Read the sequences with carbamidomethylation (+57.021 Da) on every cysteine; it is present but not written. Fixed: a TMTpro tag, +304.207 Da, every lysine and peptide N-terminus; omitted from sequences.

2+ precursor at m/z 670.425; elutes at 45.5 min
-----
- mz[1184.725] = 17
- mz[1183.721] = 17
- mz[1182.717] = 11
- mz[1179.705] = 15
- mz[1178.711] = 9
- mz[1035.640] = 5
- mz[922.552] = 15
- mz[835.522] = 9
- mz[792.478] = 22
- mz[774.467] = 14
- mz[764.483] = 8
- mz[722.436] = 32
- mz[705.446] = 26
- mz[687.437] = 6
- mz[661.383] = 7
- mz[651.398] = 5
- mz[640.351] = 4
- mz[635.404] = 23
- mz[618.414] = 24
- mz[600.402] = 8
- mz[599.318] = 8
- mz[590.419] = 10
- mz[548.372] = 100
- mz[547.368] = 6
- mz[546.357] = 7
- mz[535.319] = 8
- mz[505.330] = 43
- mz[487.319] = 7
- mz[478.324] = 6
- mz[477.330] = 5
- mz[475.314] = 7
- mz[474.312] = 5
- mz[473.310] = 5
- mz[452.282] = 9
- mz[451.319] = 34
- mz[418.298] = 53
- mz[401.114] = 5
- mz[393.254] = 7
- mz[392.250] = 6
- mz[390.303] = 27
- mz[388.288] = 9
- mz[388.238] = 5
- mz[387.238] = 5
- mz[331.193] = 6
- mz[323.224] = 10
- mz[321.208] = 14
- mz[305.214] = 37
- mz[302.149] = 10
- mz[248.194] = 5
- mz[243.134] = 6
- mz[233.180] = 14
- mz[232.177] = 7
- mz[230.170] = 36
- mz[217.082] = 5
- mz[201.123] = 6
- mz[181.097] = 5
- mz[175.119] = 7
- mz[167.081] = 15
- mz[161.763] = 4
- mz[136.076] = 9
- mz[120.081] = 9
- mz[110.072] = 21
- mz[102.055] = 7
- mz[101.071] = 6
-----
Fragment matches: 451.32 [y1]; 548.37 [y2]; 635.40 [y3]; 722.44 [y4]; 835.52 [y5]; 922.55 [y6]; 418.30 [b1]; 505.33 [b2]; 618.41 [b3]; 705.45 [b4]; 792.48 [b5]; 487.32 [b2-H2O]; 600.40 [b3-H2O]; 687.44 [b4-H2O]; 774.47 [b5-H2O]; 390.30 [a1]; 477.33 [a2]; 590.42 [a3]; 764.48 [a5]; 201.12 [int(SI)]; 305.21 [intact tag]
Peptide call: LSISSPK
Certainty: 0.99
Elemental formula: C48[13C]14H108N10[15N]4O17
Theoretical neutral mass: 1338.8368 Da
Matched intensity: 57%
Bonds covered: 6 of 6
Peptide ends: one end was not made by the enzyme
Order not shown by the fragments: none

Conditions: Sample source (organism): Homo sapiens. Sample details: strain: PC3; fraction: 18. Digested with trypsin. MS/MS on Q Exactive, fragmentation by HCD.